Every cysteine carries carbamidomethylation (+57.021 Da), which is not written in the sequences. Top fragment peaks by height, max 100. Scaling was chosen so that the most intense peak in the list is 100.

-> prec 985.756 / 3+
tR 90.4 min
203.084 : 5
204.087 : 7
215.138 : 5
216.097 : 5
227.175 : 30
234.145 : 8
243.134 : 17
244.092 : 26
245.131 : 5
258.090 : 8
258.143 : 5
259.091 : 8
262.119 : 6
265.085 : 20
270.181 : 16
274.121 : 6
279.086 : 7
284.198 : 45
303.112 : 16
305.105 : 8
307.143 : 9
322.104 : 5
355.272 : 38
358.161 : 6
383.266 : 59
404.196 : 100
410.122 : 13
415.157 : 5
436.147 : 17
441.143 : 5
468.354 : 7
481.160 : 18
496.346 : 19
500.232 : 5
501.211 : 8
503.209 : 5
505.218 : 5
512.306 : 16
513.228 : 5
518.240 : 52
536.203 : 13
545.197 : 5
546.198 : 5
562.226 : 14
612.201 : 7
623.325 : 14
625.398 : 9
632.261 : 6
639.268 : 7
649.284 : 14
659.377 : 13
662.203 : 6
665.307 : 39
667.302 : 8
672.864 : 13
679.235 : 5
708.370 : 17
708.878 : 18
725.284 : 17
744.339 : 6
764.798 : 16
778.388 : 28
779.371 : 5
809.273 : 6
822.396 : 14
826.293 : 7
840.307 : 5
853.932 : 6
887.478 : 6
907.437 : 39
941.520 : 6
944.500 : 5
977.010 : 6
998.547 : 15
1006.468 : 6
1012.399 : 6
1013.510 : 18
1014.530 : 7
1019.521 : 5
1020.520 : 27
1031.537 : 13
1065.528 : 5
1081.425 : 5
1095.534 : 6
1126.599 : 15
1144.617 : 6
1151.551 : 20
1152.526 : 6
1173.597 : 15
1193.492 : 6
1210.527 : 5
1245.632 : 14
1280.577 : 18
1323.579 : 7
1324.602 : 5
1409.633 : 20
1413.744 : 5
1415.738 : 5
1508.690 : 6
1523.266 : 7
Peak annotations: {"279.086": "b2", "307.143": "y2", "358.161": "int VEE", "404.196": "y3", "410.122": "b3", "436.147": "int CSST", "481.160": "b4", "501.211": "y4-17", "518.240": "y4", "612.201": "b5", "665.307": "y5", "725.284": "b6", "778.388": "y6", "840.307": "b7", "907.437": "y7", "1012.399": "b9", "1020.520": "y8", "1151.551": "y9", "1280.577": "y10", "1409.633": "y11", "1508.690": "y12"}
Putative peptide: MM[Oxidation]MAMIDTACSSTVEEMLEIFNPCK - toss-up, 40%; alternatively M[Oxidation]MMAMIDTACSSTVEEMLEIFNPCK - toss-up, 40%; alternatively MMM[Oxidation]AMIDTACSSTVEEMLEIFNPCK - long shot, 15%
Observed mass: 2954.246 Da

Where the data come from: The sample was obtained from Psylliodes chrysocephalus. Proteolysis: trypsin. Data were collected with HCD fragmentation on Q Exactive.